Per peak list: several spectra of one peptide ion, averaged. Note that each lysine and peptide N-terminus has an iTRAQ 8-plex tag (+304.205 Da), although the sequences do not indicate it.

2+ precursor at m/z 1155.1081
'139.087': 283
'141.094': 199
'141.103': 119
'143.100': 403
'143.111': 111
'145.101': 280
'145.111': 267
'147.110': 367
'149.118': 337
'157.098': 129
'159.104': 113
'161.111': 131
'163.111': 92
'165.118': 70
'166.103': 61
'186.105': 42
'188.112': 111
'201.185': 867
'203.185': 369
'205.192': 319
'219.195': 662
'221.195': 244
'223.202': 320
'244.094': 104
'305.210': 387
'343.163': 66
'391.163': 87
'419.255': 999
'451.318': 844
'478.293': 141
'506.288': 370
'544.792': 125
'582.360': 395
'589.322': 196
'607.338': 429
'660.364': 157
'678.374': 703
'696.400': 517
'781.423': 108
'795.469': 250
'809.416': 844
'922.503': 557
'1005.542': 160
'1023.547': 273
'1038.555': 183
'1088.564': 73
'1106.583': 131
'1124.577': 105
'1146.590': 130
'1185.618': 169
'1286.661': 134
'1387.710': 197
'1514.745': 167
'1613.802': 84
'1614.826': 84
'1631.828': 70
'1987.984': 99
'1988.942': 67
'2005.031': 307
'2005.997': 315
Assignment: NSTAMLTTFNEVNMK
Probability correct: 0.99
Mods: only the fixed ones; Molecular formula: C85[13C]14H165N25[15N]2O31S2; Theoretical neutral mass: 2308.2017 Da; Explained intensity: 57%; Bonds covered: 13 of 14; Protein: Dihydrolipoyllysine-residue succinyltransferase component of 2-oxoglutarate dehydrogenase complex (sucB, P0AFG6); Location: 197-211
Matched peaks: 244.09 int. NE | 305.21 cleaved tag | 343.16 int. NEV | 391.16 int. FNE | 419.26 b1 | 451.32 y1 | 478.29 a2 | 506.29 b2 | 582.36 y2 | 589.32 b3-H2O | 607.34 b3 | 660.36 b4-H2O | 678.37 b4 | 696.40 y3 | 781.42 a5 | 795.47 y4 | 809.42 b5 | 922.50 b6 | 1005.54 b7-H2O | 1023.55 b7 | 1038.56 y6 | 1106.58 b8-H2O | 1124.58 b8 | 1146.59 parent-NH3++ | 1185.62 y7 | 1286.66 y8 | 1387.71 y9 | 1514.75 b11 | 1613.80 b12 | 1614.83 y11-NH3 | 1631.83 y11

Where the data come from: Sample from Escherichia coli. These are HCD spectra.